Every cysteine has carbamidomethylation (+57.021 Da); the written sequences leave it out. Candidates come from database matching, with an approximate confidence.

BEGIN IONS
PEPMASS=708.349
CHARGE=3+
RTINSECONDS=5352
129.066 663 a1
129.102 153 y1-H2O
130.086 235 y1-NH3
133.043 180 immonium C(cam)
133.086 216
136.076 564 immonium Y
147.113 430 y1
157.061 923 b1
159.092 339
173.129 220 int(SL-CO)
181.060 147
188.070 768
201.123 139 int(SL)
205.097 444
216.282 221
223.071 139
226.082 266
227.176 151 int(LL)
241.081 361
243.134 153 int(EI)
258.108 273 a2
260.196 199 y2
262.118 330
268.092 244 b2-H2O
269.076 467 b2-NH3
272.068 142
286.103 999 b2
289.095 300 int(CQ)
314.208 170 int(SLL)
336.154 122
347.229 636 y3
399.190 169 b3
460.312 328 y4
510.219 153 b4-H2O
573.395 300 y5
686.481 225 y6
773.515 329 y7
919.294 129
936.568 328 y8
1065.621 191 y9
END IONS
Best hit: [+27.9949]-QEIECQNQEYSLLLSIK 80%

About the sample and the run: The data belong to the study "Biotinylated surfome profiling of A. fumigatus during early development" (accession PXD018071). This sample is of Aspergillus fumigatus CEA10 origin. The sample: strain: CEA10; extract: SDS buffer extract. Digestion was done with trypsin. Measurements were performed with Q Exactive HF as the instrument.